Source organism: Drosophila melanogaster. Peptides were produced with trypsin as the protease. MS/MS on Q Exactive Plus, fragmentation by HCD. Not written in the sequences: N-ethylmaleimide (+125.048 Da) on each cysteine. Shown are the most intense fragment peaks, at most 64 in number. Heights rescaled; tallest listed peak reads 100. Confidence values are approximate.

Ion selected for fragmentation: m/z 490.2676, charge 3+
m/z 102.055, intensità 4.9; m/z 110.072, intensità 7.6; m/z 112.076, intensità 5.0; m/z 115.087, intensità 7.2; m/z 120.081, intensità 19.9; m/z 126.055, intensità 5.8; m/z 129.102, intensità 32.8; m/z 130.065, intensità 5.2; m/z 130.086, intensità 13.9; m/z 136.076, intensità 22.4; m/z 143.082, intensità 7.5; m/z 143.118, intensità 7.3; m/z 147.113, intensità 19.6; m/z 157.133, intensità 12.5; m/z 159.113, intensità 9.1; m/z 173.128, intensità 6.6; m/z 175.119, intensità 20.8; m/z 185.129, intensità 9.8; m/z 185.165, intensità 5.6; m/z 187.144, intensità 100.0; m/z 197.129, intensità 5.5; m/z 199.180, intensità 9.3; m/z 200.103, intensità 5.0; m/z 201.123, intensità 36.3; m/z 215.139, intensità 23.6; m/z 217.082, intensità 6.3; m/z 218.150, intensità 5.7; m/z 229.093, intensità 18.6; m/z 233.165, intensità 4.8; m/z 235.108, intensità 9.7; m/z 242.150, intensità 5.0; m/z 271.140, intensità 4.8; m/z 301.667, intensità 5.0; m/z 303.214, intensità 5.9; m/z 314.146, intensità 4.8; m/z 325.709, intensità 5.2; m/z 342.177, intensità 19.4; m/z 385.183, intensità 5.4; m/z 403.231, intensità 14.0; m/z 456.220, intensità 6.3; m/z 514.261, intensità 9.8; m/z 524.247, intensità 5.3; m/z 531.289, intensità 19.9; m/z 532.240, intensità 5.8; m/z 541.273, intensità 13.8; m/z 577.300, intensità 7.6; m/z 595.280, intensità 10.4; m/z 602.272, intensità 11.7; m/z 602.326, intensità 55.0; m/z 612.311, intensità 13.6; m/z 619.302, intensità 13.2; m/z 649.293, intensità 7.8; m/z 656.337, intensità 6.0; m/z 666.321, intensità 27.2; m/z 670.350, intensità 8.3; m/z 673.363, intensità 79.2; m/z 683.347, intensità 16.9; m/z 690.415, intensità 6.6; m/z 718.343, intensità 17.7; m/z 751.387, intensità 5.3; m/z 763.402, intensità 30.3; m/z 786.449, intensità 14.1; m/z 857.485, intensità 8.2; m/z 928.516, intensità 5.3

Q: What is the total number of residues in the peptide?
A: A total of 15 residues.

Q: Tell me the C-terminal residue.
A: Lysine [K].

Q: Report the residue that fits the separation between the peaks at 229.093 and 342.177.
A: Peak-to-peak difference 113.084; matches leucine or isoleucine (L/I), residue mass 113.084.

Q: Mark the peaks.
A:
* 147.113 = y1 +K
* 218.150 = y2 +A
* 403.231 = y4 +NA
* 531.289 = y5 +Q
* 602.326 = y6 +A
* 301.667 = y6^2
* 673.363 = y7 +A
* 786.449 = y8 +L
* 857.485 = y9 +A
* 928.516 = y10 +A
* 229.093 = b2 +NN
* 342.177 = b3 +L
* 541.273 = b5 +QA
* 612.311 = b6 +A
* 683.347 = b7 +A
* 129.102 = y1-18
* 130.086 = y1-17
* 201.123 = y2-17
* 514.261 = y5-17
* 656.337 = y7-17
* 524.247 = b5-17
* 595.280 = b6-17
* 666.321 = b7-17
* 115.087 = internal AA-28
* 143.082 = internal AA
* 157.133 = internal AL-28
* 185.129 = internal AL
* 200.103 = internal QA
* 242.150 = internal LQ
* 271.140 = internal QAA
* 314.146 = internal AQN
* 385.183 = internal AAQN

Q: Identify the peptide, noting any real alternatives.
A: NNLQAAALAAQNAAK [99%]

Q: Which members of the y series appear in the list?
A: y1, y2, y4, y5, y6, y7, y8, y9 and y10.

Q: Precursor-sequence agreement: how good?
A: +1.1 ppm, based on a calculated m/z of 490.2671.